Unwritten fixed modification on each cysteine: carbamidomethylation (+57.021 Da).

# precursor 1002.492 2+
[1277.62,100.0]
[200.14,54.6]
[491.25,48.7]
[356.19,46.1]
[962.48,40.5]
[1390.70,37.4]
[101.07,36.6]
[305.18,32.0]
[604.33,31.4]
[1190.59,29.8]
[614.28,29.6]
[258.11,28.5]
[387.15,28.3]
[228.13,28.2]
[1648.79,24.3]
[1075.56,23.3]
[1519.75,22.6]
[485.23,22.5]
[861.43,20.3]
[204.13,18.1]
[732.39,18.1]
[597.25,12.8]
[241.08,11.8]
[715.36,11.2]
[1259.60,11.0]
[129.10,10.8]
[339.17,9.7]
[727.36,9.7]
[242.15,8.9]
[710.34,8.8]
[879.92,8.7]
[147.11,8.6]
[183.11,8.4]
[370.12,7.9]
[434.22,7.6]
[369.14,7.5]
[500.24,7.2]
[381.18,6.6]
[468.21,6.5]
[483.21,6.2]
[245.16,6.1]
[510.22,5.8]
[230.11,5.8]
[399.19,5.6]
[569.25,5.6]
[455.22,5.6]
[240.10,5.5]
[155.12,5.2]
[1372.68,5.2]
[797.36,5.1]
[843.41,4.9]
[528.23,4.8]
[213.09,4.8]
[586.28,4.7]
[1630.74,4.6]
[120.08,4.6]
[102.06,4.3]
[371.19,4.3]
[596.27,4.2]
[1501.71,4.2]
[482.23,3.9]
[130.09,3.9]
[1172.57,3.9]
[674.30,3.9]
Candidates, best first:
* NLQEEISDLTEQLGETGK [99%]
Chemical formula: C83H138N22O35 | Intensity explained: 88% | Protein match: Slow myosin heavy chain 1 isoform X1 (smyhc1, A0ACD6B7H9) | Position in protein: 1506-1523 | Organism: Danio rerio | Residues whose order the peaks leave open: N1-L2
Assignments: 101.07 imm(Q), 102.06 imm(E), 129.10 y1-H2O, 130.09 y1-NH3, 147.11 y1, 200.14 a2, 204.13 y2, 228.13 b2, 230.11 internal QE-CO, 240.10 internal QE-H2O, 242.15 internal LQ, 258.11 internal QE, 305.18 y3, 339.17 b3-NH3, 356.19 b3, 369.14 internal QEE-H2O, 371.19 internal LQE, 387.15 internal QEE, 434.22 y4, 468.21 b4-NH3, 485.23 b4, 491.25 y5, 500.24 internal LQEE, 586.28 a5, 596.27 b5-H2O, 597.25 b5-NH3, 604.33 y6, 614.28 b5, 710.34 b6-NH3, 715.36 y7-NH3, 727.36 b6, 732.39 y7, 797.36 b7-NH3, 861.43 y8, 879.92 y16-H2O²⁺, 962.48 y9, 1075.56 y10, 1190.59 y11, 1259.60 y12-H2O, 1277.62 y12, 1390.70 y13, 1519.75 y14, 1648.79 y15

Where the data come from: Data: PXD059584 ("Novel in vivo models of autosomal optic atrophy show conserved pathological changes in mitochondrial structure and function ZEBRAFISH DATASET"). Derived from Danio rerio. Conditions of this sample: material: larval heads. The enzyme used for digestion was trypsin. The instrument in this experiment was Q Exactive. Where isotope peaks gave a fragment's charge, it was converted to its singly charged m/z.